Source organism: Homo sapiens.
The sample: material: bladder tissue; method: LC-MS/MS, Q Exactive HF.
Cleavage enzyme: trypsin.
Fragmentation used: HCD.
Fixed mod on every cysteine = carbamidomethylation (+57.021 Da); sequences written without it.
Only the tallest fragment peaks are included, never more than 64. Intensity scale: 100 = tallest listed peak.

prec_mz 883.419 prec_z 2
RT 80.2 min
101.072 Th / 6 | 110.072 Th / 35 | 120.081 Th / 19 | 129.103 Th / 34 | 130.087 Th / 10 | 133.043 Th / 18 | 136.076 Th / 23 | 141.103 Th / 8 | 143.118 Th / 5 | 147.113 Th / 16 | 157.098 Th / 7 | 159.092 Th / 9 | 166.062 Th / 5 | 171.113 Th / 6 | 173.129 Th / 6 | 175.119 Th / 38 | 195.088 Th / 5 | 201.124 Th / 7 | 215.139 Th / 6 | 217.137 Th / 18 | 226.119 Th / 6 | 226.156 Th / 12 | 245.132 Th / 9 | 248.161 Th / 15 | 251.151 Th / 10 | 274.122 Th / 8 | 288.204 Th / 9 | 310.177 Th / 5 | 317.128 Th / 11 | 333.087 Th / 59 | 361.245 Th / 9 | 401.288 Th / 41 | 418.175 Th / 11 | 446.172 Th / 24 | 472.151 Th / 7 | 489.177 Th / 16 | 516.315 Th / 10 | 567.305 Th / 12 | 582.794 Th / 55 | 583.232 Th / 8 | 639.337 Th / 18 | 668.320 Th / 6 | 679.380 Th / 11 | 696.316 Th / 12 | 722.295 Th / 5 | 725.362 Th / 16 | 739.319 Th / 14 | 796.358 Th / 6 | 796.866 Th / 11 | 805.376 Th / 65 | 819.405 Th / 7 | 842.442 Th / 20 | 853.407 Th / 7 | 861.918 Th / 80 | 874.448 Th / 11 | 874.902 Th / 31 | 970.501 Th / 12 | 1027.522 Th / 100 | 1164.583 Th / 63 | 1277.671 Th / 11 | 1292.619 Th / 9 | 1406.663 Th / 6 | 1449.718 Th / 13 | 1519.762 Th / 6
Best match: (+43.01)-ICGDIHGQYYDLLR
Match probability: 99%
Chemical formula: C77H116N22O24S | Bond coverage: 12 of 13 | Precursor neutral mass: 1764.823 Da
Annotated peaks:
  101.07 Q immonium
  110.07 H immonium
  129.10 a1+
  133.04 C(cam) immonium
  136.08 Y immonium
  157.10 b1+
  175.12 y1+
  195.09 int. HG
  251.15 int. IH
  288.20 y2+
  317.13 b2+
  333.09 int. CGD
  401.29 y3+
  446.17 int. CGDI
  489.18 b4+
  516.32 y4+
  582.79 y9++
  639.34 y10++
  679.38 y5+
  725.36 y12++
  739.32 b6+
  796.36 b13++
  796.87 y13-NH3++
  805.38 y13++
  842.44 y6+
  874.90 precursor-NH3++
  970.50 y7+
  1027.52 y8+
  1164.58 y9+
  1277.67 y10+
  1449.72 y12+